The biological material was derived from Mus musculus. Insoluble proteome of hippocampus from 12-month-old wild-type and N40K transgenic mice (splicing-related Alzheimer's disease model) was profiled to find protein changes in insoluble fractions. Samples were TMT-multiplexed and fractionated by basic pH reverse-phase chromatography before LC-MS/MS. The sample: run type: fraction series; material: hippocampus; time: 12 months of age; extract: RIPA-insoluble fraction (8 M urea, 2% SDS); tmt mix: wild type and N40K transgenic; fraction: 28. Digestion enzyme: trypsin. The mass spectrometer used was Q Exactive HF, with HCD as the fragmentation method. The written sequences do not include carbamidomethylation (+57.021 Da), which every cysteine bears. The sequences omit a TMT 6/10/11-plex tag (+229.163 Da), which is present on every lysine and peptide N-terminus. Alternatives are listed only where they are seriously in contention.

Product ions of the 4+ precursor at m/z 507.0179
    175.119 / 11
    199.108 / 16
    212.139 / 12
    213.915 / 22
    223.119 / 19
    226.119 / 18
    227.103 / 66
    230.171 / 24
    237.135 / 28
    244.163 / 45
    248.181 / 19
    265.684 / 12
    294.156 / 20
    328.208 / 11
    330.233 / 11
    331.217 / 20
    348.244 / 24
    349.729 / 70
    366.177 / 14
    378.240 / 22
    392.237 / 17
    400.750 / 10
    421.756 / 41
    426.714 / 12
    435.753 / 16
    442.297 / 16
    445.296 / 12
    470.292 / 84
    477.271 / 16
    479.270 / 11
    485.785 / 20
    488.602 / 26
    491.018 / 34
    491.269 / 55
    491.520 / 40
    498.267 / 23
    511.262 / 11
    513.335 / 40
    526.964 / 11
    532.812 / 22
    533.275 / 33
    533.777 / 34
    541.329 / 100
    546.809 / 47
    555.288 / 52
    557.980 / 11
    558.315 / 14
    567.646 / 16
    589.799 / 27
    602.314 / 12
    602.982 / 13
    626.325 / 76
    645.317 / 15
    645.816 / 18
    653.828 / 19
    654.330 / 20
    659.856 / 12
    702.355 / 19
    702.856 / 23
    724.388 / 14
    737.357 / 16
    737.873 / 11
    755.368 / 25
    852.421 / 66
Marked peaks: int. AGP = 226.119, y2-H2O = 227.103, intact tag = 230.171, b2(2+) = 244.163, b4(2+) = 328.208, b1 = 331.217, b5(2+) = 392.237, y8(2+) = 426.714, b6(2+) = 435.753, b2-NH3 = 470.292, precursor-CH4SO(4+) = 491.018, precursor-CH4SO(4+)+i = 491.269, precursor-CH4SO(4+)+2i = 491.520, y4 = 498.267, b3-NH3 = 541.329, y5 = 555.288, y6 = 626.325, y7-H2O = 737.357, y7 = 755.368, y8 = 852.421
First choice: TRAPQSM(+15.99)RPEAGPREP, 99%
Mods: oxidation on M7 | Elemental formula: C81[13C]4H142N27[15N]O27S | Calculated mass: 2024.0424 Da | Precursor mass error: +0.0 ppm | Matched intensity: 47% | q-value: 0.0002 | Source protein: von Willebrand factor A domain-containing protein 1 (Vwa1, Q8R2Z5) | Location: 400-415 | Order not fixed by the main ion series: A3-P4, M7-R8, P13-P16